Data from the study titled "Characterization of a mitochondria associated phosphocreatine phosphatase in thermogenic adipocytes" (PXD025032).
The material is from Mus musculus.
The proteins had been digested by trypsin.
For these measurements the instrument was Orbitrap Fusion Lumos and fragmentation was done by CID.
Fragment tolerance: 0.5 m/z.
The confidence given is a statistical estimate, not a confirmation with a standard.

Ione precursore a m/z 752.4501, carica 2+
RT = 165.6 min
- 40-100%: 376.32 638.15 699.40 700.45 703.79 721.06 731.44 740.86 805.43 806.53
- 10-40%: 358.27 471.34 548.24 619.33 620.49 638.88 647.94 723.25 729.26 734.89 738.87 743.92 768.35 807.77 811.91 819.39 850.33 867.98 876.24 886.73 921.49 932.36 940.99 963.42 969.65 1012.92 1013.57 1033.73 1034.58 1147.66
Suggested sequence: [+229.1629]-QILDWAATK[+229.1629] - confident, 99%
Mass error: -0.4 ppm
Share of listed intensity explained: 24%
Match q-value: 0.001
Protein: Endoglin (Eng, Q63961)
Species: Mus musculus
Order not shown by the fragments: L3-D4, A7-T8
Annotated peaks:
- y1, 376.32
- y3, 548.24
- y4, 619.33
- y5, 805.43
- y7, 1033.73
- b1, 358.27
- b2, 471.34
- b4, 699.40
- p-18^2, 743.92